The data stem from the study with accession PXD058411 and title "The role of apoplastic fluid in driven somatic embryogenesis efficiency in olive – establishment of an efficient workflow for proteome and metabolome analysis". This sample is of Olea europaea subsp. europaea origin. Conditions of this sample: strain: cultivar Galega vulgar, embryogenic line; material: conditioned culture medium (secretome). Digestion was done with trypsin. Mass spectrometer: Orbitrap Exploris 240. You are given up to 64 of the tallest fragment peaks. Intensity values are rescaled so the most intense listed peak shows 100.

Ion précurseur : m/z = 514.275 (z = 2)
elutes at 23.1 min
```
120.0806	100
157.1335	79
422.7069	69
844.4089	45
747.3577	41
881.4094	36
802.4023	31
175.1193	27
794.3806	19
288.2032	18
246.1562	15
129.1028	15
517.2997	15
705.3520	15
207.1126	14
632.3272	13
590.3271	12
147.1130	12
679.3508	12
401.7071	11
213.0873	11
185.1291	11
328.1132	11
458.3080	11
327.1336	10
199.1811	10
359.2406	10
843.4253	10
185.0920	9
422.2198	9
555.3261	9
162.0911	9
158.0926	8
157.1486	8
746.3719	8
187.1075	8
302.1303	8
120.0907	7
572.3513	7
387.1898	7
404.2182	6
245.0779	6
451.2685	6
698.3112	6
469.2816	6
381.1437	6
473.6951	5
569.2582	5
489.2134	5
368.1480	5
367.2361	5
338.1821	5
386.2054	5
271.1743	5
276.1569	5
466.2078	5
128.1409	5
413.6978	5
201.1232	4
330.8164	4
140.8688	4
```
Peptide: AIPNDLQEK [98%]
Modifications: none
Chemical formula: C44H74N12O16
Monoisotopic mass: 1026.5346 Da
Cleavages seen: 7 of 8
Residues whose order the peaks leave open: A1-I2
Annotation: y1-H2O = 129.1028, y1 = 147.1130, a2 = 157.1335, b2 = 185.1291, y2 = 276.1569, int. PND = 327.1336, y3-H2O = 386.2054, y3-NH3 = 387.1898, y3 = 404.2182, y7-NH3^2 = 413.6978, y7^2 = 422.2198, y4 = 517.2997, y5 = 632.3272, y6 = 746.3719, y7 = 843.4253